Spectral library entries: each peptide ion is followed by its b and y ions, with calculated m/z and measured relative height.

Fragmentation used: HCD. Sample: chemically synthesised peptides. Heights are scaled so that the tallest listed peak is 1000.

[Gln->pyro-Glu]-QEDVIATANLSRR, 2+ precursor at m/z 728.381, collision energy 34
175.1190   410 [y1]
241.0819   70 [b2]
331.2201   20 [y2]
356.1089   300 [b3]
358.7117   50 [y6^2]
409.2356   90 [y7^2]
418.2521   40 [y3]
444.7541   180 [y8^2]
455.1772   710 [b4]
501.2962   260 [y9^2]
531.3362   30 [y4]
550.8304   1000 [y10^2]
568.2613   230 [b5]
608.3439   150 [y11^2]
639.2985   70 [b6]
645.3791   40 [y5]
716.4162   70 [y6]
740.3461   20 [b7]
817.4639   80 [y7]
888.5010   160 [y8]
1001.5851   70 [y9]
1038.5103   10 [b10]
1281.6433   70 [b12]

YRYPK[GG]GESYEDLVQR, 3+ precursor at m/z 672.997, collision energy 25
175.1190   110 [y1]
303.1775   240 [y2]
320.1717   180 [b2]
402.2459   360 [y3]
411.7165   180 [b5^2]
461.7351   100 [y7^2]
483.2350   280 [b3]
504.7485   360 [b7^2]
505.2511   170 [y8^2]
515.3300   350 [y4]
548.2645   260 [b8^2]
580.2878   60 [b4]
598.2831   70 [y10^2]
629.7962   270 [b9^2]
630.3569   780 [y5]
694.3175   280 [b10^2]
751.8309   170 [b11^2]
759.3995   1000 [y6]
767.8784   90 [y12^2]
808.3730   190 [b12^2]
822.4257   180 [b5]
849.4101   220 [y13^2]
857.9072   110 [b13^2]
879.4471   110 [b6]
922.4629   460 [y7]
1008.4897   220 [b7]
1009.4949   720 [y8]
1095.5217   100 [b8]
1195.5590   230 [y10]

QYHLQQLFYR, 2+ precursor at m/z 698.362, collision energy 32
175.1190   200 [y1]
292.1292   40 [b2]
338.1823   170 [y2]
429.1881   340 [b3]
485.2507   210 [y3]
542.2722   70 [b4]
552.8011   890 [y8^2]
598.3348   230 [y4]
634.3328   90 [y9^2]
670.3307   50 [b5]
726.3933   370 [y5]
798.3893   50 [b6]
854.4519   970 [y6]
967.5359   1000 [y7]
1058.5417   20 [b8]
1104.5948   660 [y8]

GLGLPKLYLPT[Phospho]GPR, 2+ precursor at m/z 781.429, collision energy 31
171.1128   130 [b2]
228.1343   1000 [b3]
329.1932   410 [y3]
341.2183   160 [b4]
611.3232   190 [y10^2]
679.4501   290 [b7]
883.4073   160 [y7]
955.5975   130 [b9]
996.4914   110 [y8]
1221.6392   280 [y10]

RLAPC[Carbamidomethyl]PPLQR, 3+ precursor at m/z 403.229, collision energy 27
175.1190   70 [y1]
219.6448   30 [b4^2]
257.1608   50 [y4^2]
270.1924   40 [b2]
299.6601   20 [b5^2]
303.1775   40 [y2]
305.6872   430 [y5^2]
341.2296   830 [b3]
416.2616   60 [y3]
438.2823   80 [b4]
513.3143   660 [y4]
598.3130   430 [b5]
610.3671   1000 [y5]
770.3978   20 [y6]

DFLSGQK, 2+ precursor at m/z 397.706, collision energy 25
147.1128   40 [y1]
263.1026   350 [b2]
266.6581   20 [y5^2]
275.1714   40 [y2]
332.1928   110 [y3]
340.1923   20 [y6^2]
376.1867   30 [b3]
419.2249   590 [y4]
532.3090   1000 [y5]
679.3774   20 [y6]

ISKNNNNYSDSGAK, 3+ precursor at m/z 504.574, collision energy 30
147.1128   60 [y1]
201.1234   70 [b2]
218.1499   40 [y2]
275.1714   70 [y3]
282.6348   10 [y6^2]
362.2034   250 [y4]
364.1665   40 [y7^2]
393.1987   60 [b7^2]
421.1880   20 [y8^2]
443.2613   10 [b4]
474.7303   20 [b8^2]
477.2303   250 [y5]
557.3042   40 [b5]
564.2624   1000 [y6]
619.2758   20 [b11^2]
647.7866   70 [b12^2]
656.2998   70 [y12^2]
671.3471   60 [b6]
699.8159   140 [y13^2]
727.3257   410 [y7]
785.3900   80 [b7]
841.3687   70 [y8]
955.4116   40 [y9]
1069.4545   70 [y10]